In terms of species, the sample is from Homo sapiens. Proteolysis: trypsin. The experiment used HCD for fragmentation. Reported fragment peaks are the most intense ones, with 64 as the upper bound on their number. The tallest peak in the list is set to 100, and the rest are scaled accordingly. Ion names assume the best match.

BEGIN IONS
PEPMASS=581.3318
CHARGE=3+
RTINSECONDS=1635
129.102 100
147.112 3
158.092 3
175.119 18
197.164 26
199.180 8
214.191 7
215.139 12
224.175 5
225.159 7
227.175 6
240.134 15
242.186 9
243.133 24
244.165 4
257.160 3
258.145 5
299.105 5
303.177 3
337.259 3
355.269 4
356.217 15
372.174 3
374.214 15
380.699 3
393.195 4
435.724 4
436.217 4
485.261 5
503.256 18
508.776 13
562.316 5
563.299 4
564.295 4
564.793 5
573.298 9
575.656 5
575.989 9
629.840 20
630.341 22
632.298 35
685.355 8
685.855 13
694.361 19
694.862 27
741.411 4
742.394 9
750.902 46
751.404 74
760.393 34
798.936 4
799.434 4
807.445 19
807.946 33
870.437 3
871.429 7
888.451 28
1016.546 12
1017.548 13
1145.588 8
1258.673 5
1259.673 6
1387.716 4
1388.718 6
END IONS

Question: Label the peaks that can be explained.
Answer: y1 at 175.12, y2 at 303.18, y3 at 374.21, y4 at 503.26, y5 at 632.30, y6 at 760.39, y6^2+ at 380.70, y7 at 888.45, y8 at 1016.55, y8^2+ at 508.78, y9 at 1145.59, y9^2+ at 573.30, y10 at 1258.67, y10^2+ at 629.84, y11 at 1387.72, y11^2+ at 694.36, y12^2+ at 750.90, y13^2+ at 807.45, b2 at 242.19, b3 at 355.27, y1-17 at 158.09, y7-18 at 870.44, y7-17 at 871.43, y7-18^2+ at 435.72, y7-17^2+ at 436.22, y9-18^2+ at 564.30, y11-18^2+ at 685.36, y13-17^2+ at 798.94, b2-18 at 224.18, b2-17 at 225.16, b3-18 at 337.26, a2 at 214.19, parent-17^3+ at 575.66, int II-28 at 199.18, int IE-28 at 215.14, int II at 227.18, int EK-18 at 240.13, int IE at 243.13, int KQ at 257.16, int EK at 258.15, int IIE at 356.22, int ELE at 372.17, int IELE at 485.26, y9-18^2+ 13C at 564.79, parent-17^3+ 13C at 575.99, y10^2+ 13C at 630.34, y11^2+ 13C at 694.86, y12^2+ 13C at 751.40, y13-17^2+ 13C at 799.43, y13^2+ 13C at 807.95, y8 13C at 1017.55, y10 13C at 1259.67, y11 13C at 1388.72

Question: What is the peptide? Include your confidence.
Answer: {"KIIELEKQKEEAQR": "confident"}

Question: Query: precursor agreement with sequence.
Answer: The calculated m/z comes out at 581.3317, for an error of +0.1 ppm.